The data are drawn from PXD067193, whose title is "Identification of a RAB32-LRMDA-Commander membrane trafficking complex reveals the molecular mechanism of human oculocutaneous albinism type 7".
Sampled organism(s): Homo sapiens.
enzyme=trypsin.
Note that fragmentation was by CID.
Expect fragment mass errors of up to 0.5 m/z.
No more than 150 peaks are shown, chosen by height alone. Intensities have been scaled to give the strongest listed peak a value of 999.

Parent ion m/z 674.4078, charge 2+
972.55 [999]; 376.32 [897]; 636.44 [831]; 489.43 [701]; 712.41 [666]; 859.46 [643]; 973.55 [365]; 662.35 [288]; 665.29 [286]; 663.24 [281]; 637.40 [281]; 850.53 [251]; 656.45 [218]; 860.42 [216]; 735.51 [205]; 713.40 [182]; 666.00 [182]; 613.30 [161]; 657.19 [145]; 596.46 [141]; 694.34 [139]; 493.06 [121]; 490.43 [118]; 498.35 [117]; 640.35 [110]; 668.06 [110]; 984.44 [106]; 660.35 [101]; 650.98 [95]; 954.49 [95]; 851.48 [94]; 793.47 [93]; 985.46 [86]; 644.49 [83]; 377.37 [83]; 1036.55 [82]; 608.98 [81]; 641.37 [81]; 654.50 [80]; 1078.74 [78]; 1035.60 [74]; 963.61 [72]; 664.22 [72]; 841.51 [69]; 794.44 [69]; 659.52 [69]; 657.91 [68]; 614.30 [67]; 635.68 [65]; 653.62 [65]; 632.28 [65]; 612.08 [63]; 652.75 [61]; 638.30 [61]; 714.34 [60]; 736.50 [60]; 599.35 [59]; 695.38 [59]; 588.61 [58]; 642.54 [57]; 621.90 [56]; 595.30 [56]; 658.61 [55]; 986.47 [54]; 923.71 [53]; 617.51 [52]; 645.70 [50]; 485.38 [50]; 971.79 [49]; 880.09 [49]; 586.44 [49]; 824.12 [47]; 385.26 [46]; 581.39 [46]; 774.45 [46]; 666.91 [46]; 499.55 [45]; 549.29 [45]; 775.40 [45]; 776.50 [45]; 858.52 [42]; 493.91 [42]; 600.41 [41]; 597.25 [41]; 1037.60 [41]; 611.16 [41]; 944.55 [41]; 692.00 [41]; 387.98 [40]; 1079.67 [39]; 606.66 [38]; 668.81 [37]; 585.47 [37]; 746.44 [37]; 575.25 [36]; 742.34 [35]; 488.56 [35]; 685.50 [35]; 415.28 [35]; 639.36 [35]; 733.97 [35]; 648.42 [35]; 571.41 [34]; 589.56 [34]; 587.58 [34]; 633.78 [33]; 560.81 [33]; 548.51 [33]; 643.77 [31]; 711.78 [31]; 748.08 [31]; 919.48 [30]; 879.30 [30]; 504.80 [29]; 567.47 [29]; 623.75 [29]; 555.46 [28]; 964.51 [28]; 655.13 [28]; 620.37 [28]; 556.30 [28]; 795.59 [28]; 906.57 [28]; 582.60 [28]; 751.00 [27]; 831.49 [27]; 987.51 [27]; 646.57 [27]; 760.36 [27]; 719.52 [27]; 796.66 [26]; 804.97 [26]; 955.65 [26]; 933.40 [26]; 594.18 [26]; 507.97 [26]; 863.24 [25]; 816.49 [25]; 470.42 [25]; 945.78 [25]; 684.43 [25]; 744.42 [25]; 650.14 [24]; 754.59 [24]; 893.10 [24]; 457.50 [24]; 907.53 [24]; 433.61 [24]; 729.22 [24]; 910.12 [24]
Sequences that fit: {"GVIDLDVFLK[+229.1629]": "99%"}
Modifications: a TMT 6/10/11-plex tag on K10
Explained intensity: 55%
Protein: Tumor susceptibility gene 101 protein (TSG101, Q99816)
Observed mass: 1346.801 Da
Order taken from the database: G1-V2, I3-D4
Explained peaks: y1 at 376.32, y2 at 489.43, y3 at 636.44, y4 at 735.51, y5 at 850.53, y6 at 963.61, y8²⁺ at 596.46, b4 at 385.26, b5 at 498.35, b6 at 613.30, b7 at 712.41, b8 at 859.46, b9 at 972.55, b6-H2O at 595.30, b7-H2O at 694.34, b8-H2O at 841.51, b9-H2O at 954.49, parent-H2O²⁺ at 665.29, y1 isotope at 377.37, y2 isotope at 490.43, b6 isotope at 614.30, y3 isotope at 637.40, b7-H2O isotope at 695.38, b7 isotope at 713.40, y4 isotope at 736.50, y5 isotope at 851.48, b8 isotope at 860.42, b9-H2O isotope at 955.65, y6 isotope at 964.51, b9 isotope at 973.55